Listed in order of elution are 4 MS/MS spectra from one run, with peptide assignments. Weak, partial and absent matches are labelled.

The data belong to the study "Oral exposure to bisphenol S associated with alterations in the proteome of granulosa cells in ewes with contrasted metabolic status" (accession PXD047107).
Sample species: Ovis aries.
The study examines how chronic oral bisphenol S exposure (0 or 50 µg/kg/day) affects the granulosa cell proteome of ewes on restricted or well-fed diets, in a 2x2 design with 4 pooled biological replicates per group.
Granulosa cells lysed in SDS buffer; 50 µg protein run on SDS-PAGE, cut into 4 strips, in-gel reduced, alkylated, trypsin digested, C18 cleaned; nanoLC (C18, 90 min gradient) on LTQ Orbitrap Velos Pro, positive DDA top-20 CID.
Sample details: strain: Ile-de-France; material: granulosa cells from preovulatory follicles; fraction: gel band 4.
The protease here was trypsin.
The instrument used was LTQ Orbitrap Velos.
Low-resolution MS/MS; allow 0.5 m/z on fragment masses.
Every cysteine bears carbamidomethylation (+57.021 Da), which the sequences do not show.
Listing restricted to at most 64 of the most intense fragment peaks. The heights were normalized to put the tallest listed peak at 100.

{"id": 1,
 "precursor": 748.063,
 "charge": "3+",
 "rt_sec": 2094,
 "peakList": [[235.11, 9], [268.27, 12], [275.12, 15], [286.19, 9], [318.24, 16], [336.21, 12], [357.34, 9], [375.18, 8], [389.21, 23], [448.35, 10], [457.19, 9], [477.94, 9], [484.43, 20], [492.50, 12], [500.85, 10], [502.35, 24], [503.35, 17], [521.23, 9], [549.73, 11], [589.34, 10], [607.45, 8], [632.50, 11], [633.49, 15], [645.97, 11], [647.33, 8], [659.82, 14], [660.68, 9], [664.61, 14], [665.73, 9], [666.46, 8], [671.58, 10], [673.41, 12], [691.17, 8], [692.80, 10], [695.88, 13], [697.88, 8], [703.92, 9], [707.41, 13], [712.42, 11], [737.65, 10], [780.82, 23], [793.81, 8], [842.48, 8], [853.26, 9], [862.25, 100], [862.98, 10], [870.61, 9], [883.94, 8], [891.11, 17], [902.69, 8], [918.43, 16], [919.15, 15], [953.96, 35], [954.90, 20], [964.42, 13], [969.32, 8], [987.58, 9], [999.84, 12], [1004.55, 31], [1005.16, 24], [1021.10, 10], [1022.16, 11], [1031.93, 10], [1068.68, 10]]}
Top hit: YATALYSAASKQNKLEQVEK
Match probability: 98%
Other candidates: n/a
PTMs: none
Bonds covered: 8 of 19
Order taken from the database: Y1-A2, Y6-Q12, N13-L15, V18-K20
Peak annotations: 375.18 (y3); 632.50 (y5); 987.58 (y8); 862.25 (y15²⁺); 918.43 (y16²⁺); 953.96 (y17²⁺); 1004.55 (y18²⁺); 235.11 (b2); 336.21 (b3); 870.61 (b16²⁺); 318.24 (b3-H2O); 389.21 (b4-H2O); 502.35 (b5-H2O)

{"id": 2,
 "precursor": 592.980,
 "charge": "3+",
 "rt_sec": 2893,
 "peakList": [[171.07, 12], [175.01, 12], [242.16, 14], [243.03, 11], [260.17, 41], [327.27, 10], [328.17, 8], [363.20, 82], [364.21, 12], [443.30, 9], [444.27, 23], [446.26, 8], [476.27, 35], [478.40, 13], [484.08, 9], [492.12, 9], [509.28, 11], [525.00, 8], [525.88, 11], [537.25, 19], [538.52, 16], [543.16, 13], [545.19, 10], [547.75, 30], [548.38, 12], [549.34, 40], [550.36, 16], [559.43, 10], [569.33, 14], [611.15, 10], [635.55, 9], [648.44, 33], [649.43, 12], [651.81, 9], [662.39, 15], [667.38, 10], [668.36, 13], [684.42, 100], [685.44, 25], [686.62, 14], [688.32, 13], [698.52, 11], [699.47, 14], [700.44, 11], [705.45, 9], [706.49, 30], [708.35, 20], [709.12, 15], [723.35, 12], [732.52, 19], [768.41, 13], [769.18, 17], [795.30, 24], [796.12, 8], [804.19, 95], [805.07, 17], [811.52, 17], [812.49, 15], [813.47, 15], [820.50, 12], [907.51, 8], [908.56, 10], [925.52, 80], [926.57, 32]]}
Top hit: AVANSLKSWNETLTSR
Match probability: 99%
Other candidates: n/a
PTMs: none
Bonds covered: 9 of 15
Order taken from the database: A1-V2, N4-S5, L6-K7, S8-W9, E11-T12, T14-S15
Peak annotations: 175.01 (y1); 363.20 (y3); 476.27 (y4); 706.49 (y6); 820.50 (y7); 547.75 (y9²⁺); 768.41 (y13²⁺); 804.19 (y14²⁺); 171.07 (b2); 242.16 (b3); 443.30 (b5); 684.42 (b7); 688.32 (y6-H2O); 364.21 (y3+i); 685.44 (b7+i)

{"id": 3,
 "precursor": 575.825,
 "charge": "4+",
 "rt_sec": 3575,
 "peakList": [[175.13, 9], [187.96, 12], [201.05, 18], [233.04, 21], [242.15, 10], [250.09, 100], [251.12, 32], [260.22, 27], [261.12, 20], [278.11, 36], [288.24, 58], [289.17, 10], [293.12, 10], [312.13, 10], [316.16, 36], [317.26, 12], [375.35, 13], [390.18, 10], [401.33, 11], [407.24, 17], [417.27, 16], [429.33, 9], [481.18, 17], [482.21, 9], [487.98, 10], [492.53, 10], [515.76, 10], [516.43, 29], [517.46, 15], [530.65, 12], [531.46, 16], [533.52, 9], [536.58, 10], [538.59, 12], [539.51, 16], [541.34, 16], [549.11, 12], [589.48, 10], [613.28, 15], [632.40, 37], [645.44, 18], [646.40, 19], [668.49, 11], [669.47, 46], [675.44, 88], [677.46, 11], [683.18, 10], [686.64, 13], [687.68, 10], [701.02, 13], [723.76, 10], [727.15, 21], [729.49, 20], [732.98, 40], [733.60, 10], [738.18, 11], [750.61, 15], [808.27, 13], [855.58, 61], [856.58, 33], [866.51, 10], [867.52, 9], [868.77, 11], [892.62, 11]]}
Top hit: NYEEIAKVEKLKPLEVELR
Match probability: 98%
Other candidates: n/a
PTMs: none
Bonds covered: 12 of 18
Order taken from the database: N1-Y2, E4-K7, E9-K10, P13-L14
Peak annotations: 175.13 (y1); 288.24 (y2); 417.27 (y3); 516.43 (y4); 645.44 (y5); 855.58 (y7); 492.53 (y8²⁺); 549.11 (y9²⁺); 677.46 (y11²⁺); 727.15 (y12²⁺); 675.44 (y17³⁺); 278.11 (b2); 407.24 (b3); 260.22 (b2-H2O); 390.18 (b3-NH3); 250.09 (a2); 632.40 (y16³⁺ or b5-NH3); 856.58 (y7+i)

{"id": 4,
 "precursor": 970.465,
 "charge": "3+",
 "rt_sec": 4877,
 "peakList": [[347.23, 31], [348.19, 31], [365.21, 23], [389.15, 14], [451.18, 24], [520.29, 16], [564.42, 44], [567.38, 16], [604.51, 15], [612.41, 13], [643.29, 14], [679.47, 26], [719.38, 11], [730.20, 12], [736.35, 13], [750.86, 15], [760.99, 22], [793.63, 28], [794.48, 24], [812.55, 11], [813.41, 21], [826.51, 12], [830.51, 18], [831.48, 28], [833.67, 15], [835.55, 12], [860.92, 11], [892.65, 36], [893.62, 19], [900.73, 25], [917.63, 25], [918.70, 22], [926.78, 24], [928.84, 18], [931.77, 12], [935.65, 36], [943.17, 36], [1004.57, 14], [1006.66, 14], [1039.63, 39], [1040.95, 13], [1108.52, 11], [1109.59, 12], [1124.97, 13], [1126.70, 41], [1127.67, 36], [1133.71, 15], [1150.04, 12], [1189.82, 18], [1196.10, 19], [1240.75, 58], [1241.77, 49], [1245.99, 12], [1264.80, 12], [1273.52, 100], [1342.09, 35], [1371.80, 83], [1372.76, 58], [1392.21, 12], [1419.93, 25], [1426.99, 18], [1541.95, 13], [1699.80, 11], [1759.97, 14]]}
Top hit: QVHPDTGISSKAM[Oxidation]GIMNSFVNDIFER
Match probability: 75%
Other candidates: QVHPDTGISSKAMGIM[Oxidation]NSFVNDIFER (20%)
Peak annotations (first sequence): 564.42 (y4); 679.47 (y5); 793.63 (y6); 1039.63 (y8); 1126.70 (y9); 1240.75 (y10); 1371.80 (y11); 1541.95 (y13); 1759.97 (y15); 1273.52 (y23²⁺); 1342.09 (y24²⁺); 365.21 (b3); 935.65 (b9); 835.55 (b16²⁺); 1109.59 (y9-NH3); 347.23 (b3-H2O); 830.51 (b8-H2O); 831.48 (b8-NH3); 917.63 (b9-H2O); 1004.57 (b10-H2O); 1133.71 (b11-NH3); 760.99 (b15-H2O²⁺); 826.51 (b16-H2O²⁺); 892.65 (y7 or b17²⁺); 1127.67 (y9+i); 1241.77 (y10+i); 1372.76 (y11+i)